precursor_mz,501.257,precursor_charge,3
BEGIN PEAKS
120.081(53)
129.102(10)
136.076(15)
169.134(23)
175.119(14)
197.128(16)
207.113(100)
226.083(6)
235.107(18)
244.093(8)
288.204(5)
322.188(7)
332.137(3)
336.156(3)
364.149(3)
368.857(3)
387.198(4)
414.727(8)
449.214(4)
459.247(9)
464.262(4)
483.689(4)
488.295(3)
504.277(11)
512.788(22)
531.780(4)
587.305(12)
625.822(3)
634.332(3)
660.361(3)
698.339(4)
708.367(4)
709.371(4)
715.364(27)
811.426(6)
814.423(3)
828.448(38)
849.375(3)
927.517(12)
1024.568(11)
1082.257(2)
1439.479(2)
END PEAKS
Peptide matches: {"SFENPVLQQHFR": 0.99}
Intensity explained: 85%
Cleavages seen: 10 of 11
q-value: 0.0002
Source protein: X-ray repair cross-complementing protein 6 (XRCC6, P12956)
Explained peaks:
BEGIN PEAKS
120.081(53) imm F
129.102(10) n/a
136.076(15) n/a
169.134(23) internal PV-CO
175.119(14) y(1)
197.128(16) internal PV
207.113(100) a(2)
226.083(6) internal EN-H2O
235.107(18) b(2)
244.093(8) internal EN
288.204(5) n/a
322.188(7) y(2)
332.137(3) n/a
336.156(3) a(3)
364.149(3) b(3)
368.857(3) n/a
387.198(4) n/a
414.727(8) y(6)++
449.214(4) n/a
459.247(9) y(3)
464.262(4) y(7)++
483.689(4) n/a
488.295(3) n/a
504.277(11) y(8)-NH3++
512.788(22) y(8)++
531.780(4) n/a
587.305(12) y(4)
625.822(3) y(10)-NH3++
634.332(3) y(10)++
660.361(3) n/a
698.339(4) y(5)-NH3
708.367(4) n/a
709.371(4) n/a
715.364(27) y(5)
811.426(6) y(6)-NH3
814.423(3) n/a
828.448(38) y(6)
849.375(3) n/a
927.517(12) y(7)
1024.568(11) y(8)
1082.257(2) n/a
1439.479(2) n/a
END PEAKS

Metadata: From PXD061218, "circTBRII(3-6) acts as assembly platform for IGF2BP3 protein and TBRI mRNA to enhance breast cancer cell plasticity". The specimen is from Homo sapiens. Sample conditions: strain: MDA-MB-231; material: cell lysate; extract: RNA pull-down with biotinylated antisense probe, on-bead tryptic digest. For digestion, trypsin was used. Fragment spectra were generated by HCD and measured on Orbitrap Exploris 480.